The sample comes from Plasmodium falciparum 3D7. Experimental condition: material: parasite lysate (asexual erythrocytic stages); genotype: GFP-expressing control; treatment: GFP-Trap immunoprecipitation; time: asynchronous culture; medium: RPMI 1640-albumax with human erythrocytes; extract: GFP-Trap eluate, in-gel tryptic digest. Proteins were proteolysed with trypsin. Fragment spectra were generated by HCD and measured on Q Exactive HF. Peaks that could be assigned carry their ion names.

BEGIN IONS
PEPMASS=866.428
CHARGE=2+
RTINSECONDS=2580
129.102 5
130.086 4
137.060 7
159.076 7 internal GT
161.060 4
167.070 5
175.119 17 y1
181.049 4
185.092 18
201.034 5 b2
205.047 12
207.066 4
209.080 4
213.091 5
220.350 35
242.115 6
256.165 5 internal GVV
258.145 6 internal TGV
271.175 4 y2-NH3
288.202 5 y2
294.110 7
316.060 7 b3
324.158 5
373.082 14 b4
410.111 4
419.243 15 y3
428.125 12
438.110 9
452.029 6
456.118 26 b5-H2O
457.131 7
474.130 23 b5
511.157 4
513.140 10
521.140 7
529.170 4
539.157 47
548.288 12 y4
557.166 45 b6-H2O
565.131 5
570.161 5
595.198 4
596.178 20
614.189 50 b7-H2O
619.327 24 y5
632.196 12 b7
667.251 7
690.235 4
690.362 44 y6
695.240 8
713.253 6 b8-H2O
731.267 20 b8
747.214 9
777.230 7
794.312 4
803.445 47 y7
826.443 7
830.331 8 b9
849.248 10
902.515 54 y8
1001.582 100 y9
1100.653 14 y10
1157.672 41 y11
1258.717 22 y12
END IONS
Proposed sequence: C[+39.9949]GDGTTGVVVLAAEMLR
Estimated probability: 75%
Alternative assignments: anything else [25%]